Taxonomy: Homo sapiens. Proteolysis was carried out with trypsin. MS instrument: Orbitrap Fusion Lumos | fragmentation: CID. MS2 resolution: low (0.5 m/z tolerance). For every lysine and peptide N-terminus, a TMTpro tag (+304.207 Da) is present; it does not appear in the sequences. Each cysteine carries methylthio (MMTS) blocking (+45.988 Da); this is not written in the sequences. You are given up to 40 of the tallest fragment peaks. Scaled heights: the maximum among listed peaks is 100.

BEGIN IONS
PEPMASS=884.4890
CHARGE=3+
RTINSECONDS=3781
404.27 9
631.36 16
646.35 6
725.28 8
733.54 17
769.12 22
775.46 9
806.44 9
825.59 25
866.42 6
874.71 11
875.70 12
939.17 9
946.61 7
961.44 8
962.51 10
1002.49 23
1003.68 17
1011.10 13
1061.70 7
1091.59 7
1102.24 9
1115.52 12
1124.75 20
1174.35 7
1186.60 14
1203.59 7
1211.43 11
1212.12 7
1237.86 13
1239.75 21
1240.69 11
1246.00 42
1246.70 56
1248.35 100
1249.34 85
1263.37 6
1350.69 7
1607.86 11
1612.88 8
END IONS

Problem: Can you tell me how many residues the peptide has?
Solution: It has 17 residues.

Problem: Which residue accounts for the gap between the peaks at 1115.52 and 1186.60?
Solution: That is a gap of 71.08, so it matches alanine (A) (residue mass 71.04).

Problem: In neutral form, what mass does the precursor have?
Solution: 2650.445 Da, which is the difference m/z − 1.00728 multiplied by 3.

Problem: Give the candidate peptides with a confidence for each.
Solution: VLEEEKEAINQETVQQR (0.99)

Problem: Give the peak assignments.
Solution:
825.59: b9++
1002.49: y8
769.12: b8++
1124.75: y16++
733.54: b7++
631.36: y5
1186.60: y10
1011.10: b12++
1115.52: y9
874.71: y12++
404.27: b1
939.17: y13++
775.46: b4
1102.24: b14-H2O++
1061.70: b13++
946.61: b11++
646.35: b3

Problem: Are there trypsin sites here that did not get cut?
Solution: Cleavage was missed after K6, for a total of 1.